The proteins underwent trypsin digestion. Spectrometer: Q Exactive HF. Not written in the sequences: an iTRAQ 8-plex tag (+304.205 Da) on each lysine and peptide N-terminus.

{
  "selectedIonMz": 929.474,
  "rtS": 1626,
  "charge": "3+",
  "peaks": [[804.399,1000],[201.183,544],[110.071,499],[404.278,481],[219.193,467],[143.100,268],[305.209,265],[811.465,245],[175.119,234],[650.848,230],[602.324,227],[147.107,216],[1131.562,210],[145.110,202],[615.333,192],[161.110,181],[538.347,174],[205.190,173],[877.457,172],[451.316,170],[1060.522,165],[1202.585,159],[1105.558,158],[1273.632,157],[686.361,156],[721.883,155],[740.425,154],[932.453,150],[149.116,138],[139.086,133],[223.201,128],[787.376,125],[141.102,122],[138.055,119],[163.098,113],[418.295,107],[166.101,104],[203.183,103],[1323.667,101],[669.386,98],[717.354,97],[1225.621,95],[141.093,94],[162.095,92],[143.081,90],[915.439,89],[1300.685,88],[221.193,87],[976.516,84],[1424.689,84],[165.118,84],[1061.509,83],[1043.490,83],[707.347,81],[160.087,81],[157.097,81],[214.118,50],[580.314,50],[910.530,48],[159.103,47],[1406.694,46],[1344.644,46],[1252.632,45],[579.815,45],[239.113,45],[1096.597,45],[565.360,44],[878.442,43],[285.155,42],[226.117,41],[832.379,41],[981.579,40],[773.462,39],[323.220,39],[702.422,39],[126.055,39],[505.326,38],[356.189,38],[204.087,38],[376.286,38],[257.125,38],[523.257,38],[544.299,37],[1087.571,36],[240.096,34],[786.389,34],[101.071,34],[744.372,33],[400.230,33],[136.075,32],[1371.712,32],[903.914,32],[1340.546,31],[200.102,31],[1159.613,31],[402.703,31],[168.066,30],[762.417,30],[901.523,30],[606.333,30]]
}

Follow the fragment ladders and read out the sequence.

Precursor: m/z 929.474; charge: 3+; neutral mass: 2785.400 Da.

Stepping through the y ions from the C-terminus, beginning from water plus a proton (19.018):
y1 451.316: +432.298 = K(+304.21)
y2 538.347: +87.031 = S
y3 669.386: +131.039 = M
y4 740.425: +71.039 = A
y5 811.465: +71.040 = A
y6 910.530: +99.065 = V
y7 981.579: +71.049 = A
y8 1096.597: +115.018 = D
y9 1225.621: +129.024 = E
Step from the final y ion to the whole peptide (MH+): 1560.79 = a stretch that the mass alone does not identify

b ladder, starting at 1.007 for a proton, read from the N-terminus:
b1 404.278: +403.271 = V with the terminal +304.21
b2 505.326: +101.048 = T
b 762.417: +257.091 = tentatively E + Q, order unknown
b 877.457: +115.040 = D
b 976.516: +99.059 = V
b 1105.558: +129.042 = E
b 1252.632: +147.074 = F
b 1323.667: +71.035 = A

b 1323.667 plus y 1225.621 differs from the neutral mass plus two protons by 238.13 = a stretch that the mass alone does not identify

Reading, N- to C-terminus: VT[257.091]DVEFA[238.13]EDAVAAMSK (unresolved stretches are given as masses).

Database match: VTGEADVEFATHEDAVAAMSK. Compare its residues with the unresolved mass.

257.091 = GEA (calculated 257.101)
238.13 = TH (calculated 238.107)
Total: 2785.405 Da calculated, 2785.400 Da from the precursor.

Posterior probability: 0.99
What each peak is: 451.316 = y1 | 538.347 = y2 | 669.386 = y3 | 740.425 = y4 | 811.465 = y5 | 910.530 = y6 | 981.579 = y7 | 1096.597 = y8 | 1225.621 = y9 | 404.278 = b1 | 505.326 = b2 | 762.417 = b5 | 877.457 = b6 | 976.516 = b7 | 1105.558 = b8 | 1252.632 = b9 | 1323.667 = b10 | 1087.571 = b8-H2O | 1406.694 = b11-H2O | 376.286 = a1 | 110.071 = Imm-H | 305.209 = whole tag